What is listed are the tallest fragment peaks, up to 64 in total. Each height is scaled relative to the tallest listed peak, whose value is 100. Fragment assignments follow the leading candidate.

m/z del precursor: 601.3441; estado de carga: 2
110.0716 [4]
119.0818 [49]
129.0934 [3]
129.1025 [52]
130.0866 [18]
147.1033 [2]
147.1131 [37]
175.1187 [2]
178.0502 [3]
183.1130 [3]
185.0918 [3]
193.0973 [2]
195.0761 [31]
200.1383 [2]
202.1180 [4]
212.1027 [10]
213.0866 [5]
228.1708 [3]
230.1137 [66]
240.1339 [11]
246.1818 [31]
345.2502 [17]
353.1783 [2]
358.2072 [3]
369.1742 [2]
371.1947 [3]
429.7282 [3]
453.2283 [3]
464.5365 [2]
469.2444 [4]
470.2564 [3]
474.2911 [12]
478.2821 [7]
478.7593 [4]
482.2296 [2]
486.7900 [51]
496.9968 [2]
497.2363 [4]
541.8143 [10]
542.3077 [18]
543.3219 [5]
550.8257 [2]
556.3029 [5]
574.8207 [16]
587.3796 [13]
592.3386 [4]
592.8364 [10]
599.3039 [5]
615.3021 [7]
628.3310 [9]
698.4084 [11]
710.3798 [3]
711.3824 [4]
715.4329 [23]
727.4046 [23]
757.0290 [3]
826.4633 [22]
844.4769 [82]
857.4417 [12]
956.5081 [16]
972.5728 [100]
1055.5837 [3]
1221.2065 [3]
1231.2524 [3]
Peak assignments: 147.1131 (y1 +K), 246.1818 (y2 +V), 345.2502 (y3 +V), 474.2911 (y4 +E), 587.3796 (y5 +L), 715.4329 (y6 +Q), 844.4769 (y7 +E), 972.5728 (y8 +K), 486.7900 (y8²⁺), 550.8257 (y9²⁺ +Q), 230.1137 (b2 +TQ), 358.2072 (b3 +K), 615.3021 (b5 +EQ), 857.4417 (b7 +LE), 956.5081 (b8 +V), 478.7593 (b8²⁺), 1055.5837 (b9 +V), 129.1025 (y1-H2O), 130.0866 (y1-NH3), 228.1708 (y2-H2O), 698.4084 (y6-NH3), 826.4633 (y7-H2O), 478.2821 (y8-NH3²⁺), 541.8143 (y9-H2O²⁺), 542.3077 (y9-NH3²⁺), 212.1027 (b2-H2O), 213.0866 (b2-NH3), 469.2444 (b4-H2O), 710.3798 (b6-H2O), 202.1180 (a2), 592.3386 (precursor-H2O²⁺), 592.8364 (precursor-NH3²⁺), 371.1947 (internal EQL)
Candidate: TQKEQLEVVK
How sure: firm
PTMs: none | Calculated mass: 1200.6714 Da | Precursor error: +1.9 ppm | Bonds covered: 9 of 9 | Protein: Fanconi anemia group M protein (FANCM, Q8IYD8) | Organism: Homo sapiens | Stretches of unproven order: none

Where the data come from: Source organism: Homo sapiens. Fragmentation was carried out by HCD.